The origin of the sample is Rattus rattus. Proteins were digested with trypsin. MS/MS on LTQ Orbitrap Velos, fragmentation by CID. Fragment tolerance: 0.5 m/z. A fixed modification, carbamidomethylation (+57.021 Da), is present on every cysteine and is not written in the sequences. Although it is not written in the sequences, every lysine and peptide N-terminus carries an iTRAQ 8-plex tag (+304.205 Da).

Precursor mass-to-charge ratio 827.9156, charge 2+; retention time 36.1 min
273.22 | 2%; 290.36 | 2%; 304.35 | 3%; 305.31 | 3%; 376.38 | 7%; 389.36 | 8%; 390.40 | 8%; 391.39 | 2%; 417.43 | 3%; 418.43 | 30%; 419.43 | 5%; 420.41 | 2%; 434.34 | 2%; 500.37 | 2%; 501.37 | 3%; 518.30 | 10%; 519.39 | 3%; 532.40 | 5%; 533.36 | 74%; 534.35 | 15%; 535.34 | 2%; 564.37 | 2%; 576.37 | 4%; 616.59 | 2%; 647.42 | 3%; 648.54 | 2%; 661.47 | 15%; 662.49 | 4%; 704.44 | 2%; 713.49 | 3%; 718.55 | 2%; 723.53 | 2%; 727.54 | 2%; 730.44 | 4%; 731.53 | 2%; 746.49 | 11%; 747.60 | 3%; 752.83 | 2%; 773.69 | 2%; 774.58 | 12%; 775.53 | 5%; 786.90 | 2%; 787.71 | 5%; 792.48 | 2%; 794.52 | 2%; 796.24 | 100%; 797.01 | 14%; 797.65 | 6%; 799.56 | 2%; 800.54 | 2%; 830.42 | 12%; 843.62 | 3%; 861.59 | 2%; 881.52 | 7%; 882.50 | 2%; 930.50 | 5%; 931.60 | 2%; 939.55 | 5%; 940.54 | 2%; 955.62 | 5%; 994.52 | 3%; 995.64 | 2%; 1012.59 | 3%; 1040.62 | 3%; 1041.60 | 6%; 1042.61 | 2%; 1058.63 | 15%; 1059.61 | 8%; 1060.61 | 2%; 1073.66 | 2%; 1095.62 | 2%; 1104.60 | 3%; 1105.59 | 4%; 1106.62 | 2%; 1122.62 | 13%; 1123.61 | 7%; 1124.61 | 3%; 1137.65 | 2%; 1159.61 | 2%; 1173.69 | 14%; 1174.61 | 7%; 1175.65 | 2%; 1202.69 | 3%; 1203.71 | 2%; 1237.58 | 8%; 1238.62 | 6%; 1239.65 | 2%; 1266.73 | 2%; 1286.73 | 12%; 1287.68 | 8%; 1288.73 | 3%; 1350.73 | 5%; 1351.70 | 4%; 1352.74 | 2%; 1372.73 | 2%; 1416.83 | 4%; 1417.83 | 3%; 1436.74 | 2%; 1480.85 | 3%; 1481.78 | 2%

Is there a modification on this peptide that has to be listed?
Yes, it bears oxidation on M6.

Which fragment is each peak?
273.22 y2-NH3+, 290.36 y2+, 389.36 y3+, 418.43 b1+, 419.43 b1+ M+1, 501.37 y4-NH3+, 518.30 y4+, 519.39 y4+ M+1, 533.36 b2+, 534.35 b2+ M+1, 647.42 y5+, 661.47 b3+, 662.49 b3+ M+1, 746.49 a4+, 774.58 b4+, 775.53 b4+ M+1, 794.52 y6+, 843.62 b5-H2O+, 861.59 b5+, 881.52 y7+, 882.50 y7+ M+1, 994.52 y8+, 995.64 y8+ M+1, 1104.60 y9-H2O+, 1105.59 y9-NH3+, 1106.62 y9-NH3+ M+1, 1122.62 y9+, 1123.61 y9+ M+1, 1137.65 b7+, 1237.58 y10+, 1238.62 y10+ M+1, 1266.73 b8+, 1480.85 b10+, 1481.78 b10+ M+1

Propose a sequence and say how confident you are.
IDQISM[Oxidation]EEVDR (99%)